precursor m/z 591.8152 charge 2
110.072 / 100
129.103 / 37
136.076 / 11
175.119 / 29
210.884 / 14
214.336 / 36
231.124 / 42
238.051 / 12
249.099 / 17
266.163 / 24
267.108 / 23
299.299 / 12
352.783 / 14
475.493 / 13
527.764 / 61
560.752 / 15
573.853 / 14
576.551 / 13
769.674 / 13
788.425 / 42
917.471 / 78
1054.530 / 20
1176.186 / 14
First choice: KHEGELQSVR (90%)
Molecular formula: C49H83N17O17
Theoretical neutral mass: 1181.6153 Da
Intensity explained: 60%
Cleavages seen: 4 of 9
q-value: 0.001
Protein: Pericentrin (PCNT, O95613)
Residues: 1022-1031
Species: Homo sapiens
Measured neutral mass: 1181.616 Da
Order taken from the database: G4-V9
Marked peaks:
* 110.072 = H immonium
* 175.119 = y1
* 249.099 = int. HE-H2O
* 266.163 = b2
* 267.108 = int. HE
* 527.764 = y9^2+
* 788.425 = y7
* 917.471 = y8
* 1054.530 = y9

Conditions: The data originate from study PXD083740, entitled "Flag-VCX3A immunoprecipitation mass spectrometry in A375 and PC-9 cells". The biological source of the sample is Homo sapiens. For digestion, trypsin was used. Spectra were acquired by HCD fragmentation; the instrument was Q Exactive HF.